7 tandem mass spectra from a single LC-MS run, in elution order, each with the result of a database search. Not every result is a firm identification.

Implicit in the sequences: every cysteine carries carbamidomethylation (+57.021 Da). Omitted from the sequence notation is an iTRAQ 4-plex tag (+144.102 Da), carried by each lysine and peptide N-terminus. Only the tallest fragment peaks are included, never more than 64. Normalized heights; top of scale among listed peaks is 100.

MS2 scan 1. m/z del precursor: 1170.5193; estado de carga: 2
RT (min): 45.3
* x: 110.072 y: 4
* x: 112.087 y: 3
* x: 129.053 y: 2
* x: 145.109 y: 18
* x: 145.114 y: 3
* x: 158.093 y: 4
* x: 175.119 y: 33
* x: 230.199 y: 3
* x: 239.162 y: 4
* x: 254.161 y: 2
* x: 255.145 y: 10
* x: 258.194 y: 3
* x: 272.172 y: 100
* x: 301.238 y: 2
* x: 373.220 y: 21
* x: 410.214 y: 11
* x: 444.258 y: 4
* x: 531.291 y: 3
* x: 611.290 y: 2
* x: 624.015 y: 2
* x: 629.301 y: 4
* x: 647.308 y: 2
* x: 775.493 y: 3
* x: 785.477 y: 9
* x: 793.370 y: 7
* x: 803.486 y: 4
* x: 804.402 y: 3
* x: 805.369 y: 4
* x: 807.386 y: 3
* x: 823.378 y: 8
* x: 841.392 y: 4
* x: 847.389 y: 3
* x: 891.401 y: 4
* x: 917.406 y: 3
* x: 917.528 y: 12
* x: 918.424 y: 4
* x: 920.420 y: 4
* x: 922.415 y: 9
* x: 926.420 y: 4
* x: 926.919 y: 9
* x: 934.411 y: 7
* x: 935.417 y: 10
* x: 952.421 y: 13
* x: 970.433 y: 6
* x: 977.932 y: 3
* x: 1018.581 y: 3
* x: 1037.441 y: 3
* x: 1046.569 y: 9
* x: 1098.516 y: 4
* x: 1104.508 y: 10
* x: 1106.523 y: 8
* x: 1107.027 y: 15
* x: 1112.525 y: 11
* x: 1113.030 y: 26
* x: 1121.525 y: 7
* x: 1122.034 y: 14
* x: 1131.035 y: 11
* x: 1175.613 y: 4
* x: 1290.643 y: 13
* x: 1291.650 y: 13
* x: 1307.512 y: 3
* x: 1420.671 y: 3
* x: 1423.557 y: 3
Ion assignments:
immonium H: 110.072
immonium R-NH3: 112.087
whole tag: 145.109
y1-NH3: 158.093
y1: 175.119
a1: 230.199
y2-H2O: 254.161
y2-NH3: 255.145
b1: 258.194
y2: 272.172
b2: 373.220
b3: 444.258
b4: 531.291
y6-H3PO4: 629.301
a5: 775.493
b5-H2O: 785.477
b5: 803.486
b12(2+): 807.386
y8-H3PO4: 823.378
b6: 917.528
y9-H3PO4: 952.421
a7: 1018.581
b7: 1046.569
precursor-H3PO4(2+): 1121.525
precursor-H3PO4(2+)+i: 1122.034
b8: 1175.613
b9: 1290.643
b9+i: 1291.650
Call: IDASKNEEDEGHSNSS(+79.97)PR (prob. 90%); or IDASKNEEDEGHS(+79.97)NSSPR (prob. 5%)
PTMs: phosphorylation on S16

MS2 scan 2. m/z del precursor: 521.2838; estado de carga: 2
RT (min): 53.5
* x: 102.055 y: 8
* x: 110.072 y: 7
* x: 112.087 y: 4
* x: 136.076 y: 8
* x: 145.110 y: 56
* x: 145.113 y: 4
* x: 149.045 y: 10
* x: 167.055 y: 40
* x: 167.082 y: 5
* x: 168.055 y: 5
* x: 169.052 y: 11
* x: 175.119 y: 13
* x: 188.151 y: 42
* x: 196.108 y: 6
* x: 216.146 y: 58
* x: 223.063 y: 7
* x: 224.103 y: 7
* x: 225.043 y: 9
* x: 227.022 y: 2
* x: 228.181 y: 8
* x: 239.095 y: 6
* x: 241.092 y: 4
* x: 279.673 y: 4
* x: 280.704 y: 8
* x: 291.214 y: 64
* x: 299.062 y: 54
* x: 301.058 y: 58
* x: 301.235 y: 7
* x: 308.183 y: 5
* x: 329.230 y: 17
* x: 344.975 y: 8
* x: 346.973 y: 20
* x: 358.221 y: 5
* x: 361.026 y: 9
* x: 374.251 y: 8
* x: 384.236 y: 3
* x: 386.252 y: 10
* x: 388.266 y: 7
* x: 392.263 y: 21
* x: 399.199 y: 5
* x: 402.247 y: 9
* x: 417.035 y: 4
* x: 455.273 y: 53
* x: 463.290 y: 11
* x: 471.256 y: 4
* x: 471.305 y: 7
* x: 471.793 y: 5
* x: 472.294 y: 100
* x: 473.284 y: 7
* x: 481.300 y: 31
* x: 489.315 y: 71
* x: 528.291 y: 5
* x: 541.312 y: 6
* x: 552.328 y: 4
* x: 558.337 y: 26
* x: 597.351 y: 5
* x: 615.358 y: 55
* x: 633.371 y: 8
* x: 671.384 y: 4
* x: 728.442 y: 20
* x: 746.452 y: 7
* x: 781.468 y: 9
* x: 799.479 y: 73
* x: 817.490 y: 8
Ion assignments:
whole tag: 145.110
a1: 188.151
b1: 216.146
y4-H3PO4(2+): 279.673
y1: 291.214
a2: 301.235
y5-H3PO4(2+): 308.183
b2: 329.230
y2-H2O: 374.251
b3: 386.252
y2: 392.263
b4-H3PO4: 455.273
y3-H2O: 471.305
precursor-H3PO4(2+): 472.294
y3: 489.315
b5-H3PO4: 552.328
y4-H3PO4: 558.337
y5-H3PO4: 615.358
y6-H3PO4: 728.442
Call: ALGS(+79.97)PTK (prob. 99%)
PTMs: phosphorylation on S4

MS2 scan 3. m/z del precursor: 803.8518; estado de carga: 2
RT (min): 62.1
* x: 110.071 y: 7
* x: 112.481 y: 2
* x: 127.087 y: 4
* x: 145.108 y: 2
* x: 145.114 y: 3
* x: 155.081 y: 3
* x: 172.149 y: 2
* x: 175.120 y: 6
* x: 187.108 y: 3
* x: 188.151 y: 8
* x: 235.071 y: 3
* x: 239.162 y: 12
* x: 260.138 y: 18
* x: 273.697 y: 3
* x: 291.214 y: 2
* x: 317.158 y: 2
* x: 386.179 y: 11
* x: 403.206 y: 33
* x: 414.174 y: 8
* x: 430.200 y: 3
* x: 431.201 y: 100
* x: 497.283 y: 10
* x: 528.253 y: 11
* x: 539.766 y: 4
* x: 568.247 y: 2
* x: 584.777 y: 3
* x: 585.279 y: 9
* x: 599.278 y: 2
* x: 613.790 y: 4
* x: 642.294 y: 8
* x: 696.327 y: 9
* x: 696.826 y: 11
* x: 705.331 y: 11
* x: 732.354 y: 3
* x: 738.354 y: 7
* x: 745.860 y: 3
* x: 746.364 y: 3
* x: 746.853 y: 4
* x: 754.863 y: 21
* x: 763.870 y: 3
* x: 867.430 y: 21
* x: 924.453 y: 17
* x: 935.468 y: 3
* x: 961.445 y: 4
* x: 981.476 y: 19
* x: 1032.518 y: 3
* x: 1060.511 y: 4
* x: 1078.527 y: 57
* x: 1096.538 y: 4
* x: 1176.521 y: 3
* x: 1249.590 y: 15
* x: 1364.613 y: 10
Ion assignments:
internal PG-CO: 127.087
whole tag: 145.108
internal PG: 155.081
y2-H3PO4: 187.108
b1: 260.138
b2: 317.158
a3: 403.206
b3-NH3: 414.174
b3: 431.201
y5-H3PO4: 497.283
b4: 528.253
y12-H3PO4(2+): 539.766
b5-NH3: 568.247
b11(2+): 584.777
b5: 585.279
b6: 642.294
b14-H3PO4(2+): 696.327
b14-H3PO4(2+)+i: 696.826
precursor-H3PO4(2+): 754.863
y9-H3PO4: 867.430
y10-H3PO4: 924.453
y11-H3PO4: 981.476
y12-H3PO4: 1078.527
y12: 1176.521
y14-H3PO4: 1249.590
Call: DGNPGGPGSERGPS(+79.97)V (prob. 98%)
PTMs: phosphorylation on S14

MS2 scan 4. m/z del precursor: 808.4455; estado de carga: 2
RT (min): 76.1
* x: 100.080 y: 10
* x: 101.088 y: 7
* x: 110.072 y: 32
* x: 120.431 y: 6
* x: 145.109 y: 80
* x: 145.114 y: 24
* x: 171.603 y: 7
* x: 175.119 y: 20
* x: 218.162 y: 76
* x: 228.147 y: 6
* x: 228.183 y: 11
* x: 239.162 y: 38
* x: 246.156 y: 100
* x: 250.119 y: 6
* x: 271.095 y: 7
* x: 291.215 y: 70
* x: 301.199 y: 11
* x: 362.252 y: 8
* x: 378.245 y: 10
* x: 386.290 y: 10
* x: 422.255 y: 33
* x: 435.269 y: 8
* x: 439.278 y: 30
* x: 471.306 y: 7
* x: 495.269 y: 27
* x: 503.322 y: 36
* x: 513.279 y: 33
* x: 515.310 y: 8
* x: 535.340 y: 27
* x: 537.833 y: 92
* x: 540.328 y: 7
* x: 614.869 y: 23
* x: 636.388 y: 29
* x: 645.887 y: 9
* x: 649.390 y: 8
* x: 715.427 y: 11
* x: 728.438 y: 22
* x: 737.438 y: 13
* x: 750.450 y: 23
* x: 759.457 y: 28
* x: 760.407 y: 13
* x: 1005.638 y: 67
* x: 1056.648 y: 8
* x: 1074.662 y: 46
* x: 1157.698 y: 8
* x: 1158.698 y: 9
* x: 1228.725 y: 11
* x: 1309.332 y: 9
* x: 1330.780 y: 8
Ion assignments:
whole tag: 145.109
a1: 218.162
b1: 246.156
y1: 291.215
y2: 422.255
internal PKT: 471.306
y6(2+): 503.322
b4-H3PO4: 513.279
y3: 535.340
y7-H3PO4(2+): 537.833
y4: 636.388
internal PKTLM: 715.427
precursor-H3PO4(2+): 759.457
y6: 1005.638
y7-H3PO4: 1074.662
Call: TPTS(+79.97)PKTLMK (prob. 98%)
PTMs: phosphorylation on S4

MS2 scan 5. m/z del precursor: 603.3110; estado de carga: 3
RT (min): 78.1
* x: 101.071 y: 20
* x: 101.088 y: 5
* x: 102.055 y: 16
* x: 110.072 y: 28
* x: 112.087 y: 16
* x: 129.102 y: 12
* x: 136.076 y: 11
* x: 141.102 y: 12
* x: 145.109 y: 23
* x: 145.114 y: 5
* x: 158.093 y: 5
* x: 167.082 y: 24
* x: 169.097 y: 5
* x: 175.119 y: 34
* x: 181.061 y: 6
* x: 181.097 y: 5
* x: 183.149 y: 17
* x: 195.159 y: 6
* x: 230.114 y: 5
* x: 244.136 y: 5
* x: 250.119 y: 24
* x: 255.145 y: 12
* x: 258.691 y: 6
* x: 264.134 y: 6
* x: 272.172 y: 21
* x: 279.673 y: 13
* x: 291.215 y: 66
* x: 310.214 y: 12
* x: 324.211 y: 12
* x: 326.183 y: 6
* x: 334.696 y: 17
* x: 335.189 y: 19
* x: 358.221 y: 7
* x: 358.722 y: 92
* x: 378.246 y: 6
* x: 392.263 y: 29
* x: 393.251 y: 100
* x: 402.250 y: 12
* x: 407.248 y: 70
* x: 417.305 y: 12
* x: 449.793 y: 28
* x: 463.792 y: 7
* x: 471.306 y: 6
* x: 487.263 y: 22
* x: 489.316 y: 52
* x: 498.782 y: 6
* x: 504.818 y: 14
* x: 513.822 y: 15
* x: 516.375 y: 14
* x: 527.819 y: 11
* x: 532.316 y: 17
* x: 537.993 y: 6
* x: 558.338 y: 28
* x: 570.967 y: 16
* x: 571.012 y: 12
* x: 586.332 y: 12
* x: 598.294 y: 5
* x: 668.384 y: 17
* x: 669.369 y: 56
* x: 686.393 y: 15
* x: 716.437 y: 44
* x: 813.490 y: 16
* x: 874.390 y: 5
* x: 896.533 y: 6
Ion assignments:
immonium Q: 101.071
whole tag: 145.109
b2(2+): 258.691
y4-H3PO4(2+): 279.673
y1: 291.215
b3(2+): 324.211
b4-H3PO4(2+): 358.722
y2: 392.263
b5-H3PO4(2+): 407.248
b1: 417.305
b6-H3PO4(2+): 463.792
y3-H2O: 471.306
y3: 489.316
b2: 516.375
b7-H3PO4(2+): 527.819
y4-H3PO4: 558.338
y5-H3PO4: 686.393
b4-H3PO4: 716.437
b5-H3PO4: 813.490
y7-H3PO4: 896.533
Call: KVMS(+79.97)PLQS(+79.97)PTK (prob. 99%)
PTMs: phosphorylation on S4 and phosphorylation on S8

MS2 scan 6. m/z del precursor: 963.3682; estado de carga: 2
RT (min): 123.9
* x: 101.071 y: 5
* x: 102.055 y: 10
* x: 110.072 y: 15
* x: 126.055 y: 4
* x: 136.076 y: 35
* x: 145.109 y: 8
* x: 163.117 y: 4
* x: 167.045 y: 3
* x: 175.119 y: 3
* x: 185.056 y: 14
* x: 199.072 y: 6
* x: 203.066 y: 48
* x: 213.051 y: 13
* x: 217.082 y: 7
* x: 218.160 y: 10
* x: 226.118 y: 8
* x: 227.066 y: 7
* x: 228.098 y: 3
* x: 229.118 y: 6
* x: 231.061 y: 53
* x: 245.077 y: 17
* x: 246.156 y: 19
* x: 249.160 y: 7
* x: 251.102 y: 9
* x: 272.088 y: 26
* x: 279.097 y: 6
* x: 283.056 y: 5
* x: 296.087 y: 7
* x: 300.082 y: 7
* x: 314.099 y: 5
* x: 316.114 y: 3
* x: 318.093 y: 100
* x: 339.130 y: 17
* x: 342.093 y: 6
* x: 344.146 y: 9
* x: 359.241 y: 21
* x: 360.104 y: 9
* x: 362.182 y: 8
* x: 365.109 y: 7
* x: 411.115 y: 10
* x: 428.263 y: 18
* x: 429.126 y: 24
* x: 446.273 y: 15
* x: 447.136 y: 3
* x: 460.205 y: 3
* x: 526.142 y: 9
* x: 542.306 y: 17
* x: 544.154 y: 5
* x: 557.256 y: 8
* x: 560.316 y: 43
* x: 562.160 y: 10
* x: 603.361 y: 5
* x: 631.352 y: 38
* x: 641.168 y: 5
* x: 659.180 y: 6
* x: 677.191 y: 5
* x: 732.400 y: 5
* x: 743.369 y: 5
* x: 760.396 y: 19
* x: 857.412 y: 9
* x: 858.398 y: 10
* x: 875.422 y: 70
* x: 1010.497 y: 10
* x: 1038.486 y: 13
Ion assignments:
immonium E: 102.055
immonium Y: 136.076
whole tag: 145.109
y2-H3PO4: 203.066
internal ED-CO: 217.082
a1: 218.160
internal ED-H2O: 227.066
internal LD: 229.118
internal DD: 231.061
internal ED: 245.077
b1: 246.156
internal DY-CO: 251.102
internal DY: 279.097
internal AED: 316.114
y3-H3PO4: 318.093
internal DDE-H2O: 342.093
internal LDD: 344.146
b2: 359.241
internal DDE: 360.104
b3-H2O: 428.263
b3: 446.273
y4-H3PO4: 447.136
b4-H2O: 542.306
b4: 560.316
y5-H3PO4: 562.160
a5: 603.361
b5: 631.352
y6-H3PO4: 677.191
a6: 732.400
b6-NH3: 743.369
b6: 760.396
b7-H2O: 857.412
b7-NH3: 858.398
b7: 875.422
a8: 1010.497
b8: 1038.486
Call: TLSNAEDYLDDEDS(+79.97)D (prob. 99%)
PTMs: phosphorylation on S14

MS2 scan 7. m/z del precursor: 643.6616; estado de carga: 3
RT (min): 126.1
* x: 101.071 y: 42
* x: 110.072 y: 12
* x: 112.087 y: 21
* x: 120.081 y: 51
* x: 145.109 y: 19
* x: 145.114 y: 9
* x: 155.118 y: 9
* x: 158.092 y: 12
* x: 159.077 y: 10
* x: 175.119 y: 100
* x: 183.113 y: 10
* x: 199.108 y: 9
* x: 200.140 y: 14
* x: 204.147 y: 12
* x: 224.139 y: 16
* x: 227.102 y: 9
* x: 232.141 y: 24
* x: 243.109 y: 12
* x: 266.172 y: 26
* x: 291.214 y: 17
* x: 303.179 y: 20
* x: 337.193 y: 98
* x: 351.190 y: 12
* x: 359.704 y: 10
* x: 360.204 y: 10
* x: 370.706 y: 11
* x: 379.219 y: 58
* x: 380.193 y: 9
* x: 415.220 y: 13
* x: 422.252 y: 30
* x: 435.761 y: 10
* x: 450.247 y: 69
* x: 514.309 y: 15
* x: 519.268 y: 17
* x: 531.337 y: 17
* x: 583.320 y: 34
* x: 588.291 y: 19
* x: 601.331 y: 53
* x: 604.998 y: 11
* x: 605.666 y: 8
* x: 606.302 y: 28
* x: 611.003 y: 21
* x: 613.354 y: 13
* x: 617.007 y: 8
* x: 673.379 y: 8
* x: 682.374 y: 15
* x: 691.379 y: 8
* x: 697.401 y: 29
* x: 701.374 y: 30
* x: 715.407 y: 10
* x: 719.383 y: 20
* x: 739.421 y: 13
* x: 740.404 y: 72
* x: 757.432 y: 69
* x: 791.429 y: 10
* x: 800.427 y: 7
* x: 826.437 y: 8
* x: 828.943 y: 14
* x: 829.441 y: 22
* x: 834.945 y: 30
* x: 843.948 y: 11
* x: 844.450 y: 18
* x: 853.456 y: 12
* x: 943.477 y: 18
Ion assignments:
immonium Q: 101.071
immonium R-NH3: 112.087
immonium F: 120.081
whole tag: 145.109
y1-NH3: 158.092
y1: 175.119
internal PE-CO: 199.108
a1: 204.147
internal PE: 227.102
b1: 232.141
internal QN: 243.109
y4(2+): 266.172
b2: 303.179
y6-NH3(2+): 370.706
y6(2+): 379.219
a3: 422.252
y7(2+): 435.761
b3: 450.247
y4-NH3: 514.309
b4-H2O: 519.268
y4: 531.337
internal PESLR: 583.320
b5-H3PO4: 606.302
precursor-H3PO4(3+): 611.003
y10(2+): 613.354
y12-H3PO4(2+): 691.379
b6-H3PO4: 719.383
y6-H2O: 739.421
y6-NH3: 740.404
y6: 757.432
y14-H3PO4(2+): 800.427
b14-H3PO4(2+): 828.943
b14-H3PO4(2+)+i: 829.441
Call: SAFSS(+79.97)LQNIPESLRR (prob. 75%); or SAFS(+79.97)SLQNIPESLRR (prob. 25%)

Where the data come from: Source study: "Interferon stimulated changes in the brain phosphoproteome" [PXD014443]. The sample analysed here came from Mus musculus. The sample: material: primary astrocytes; extract: singly phosphorylated peptides; fraction: 2. The proteins were cleaved with trypsin. Analysis was carried out on Q Exactive.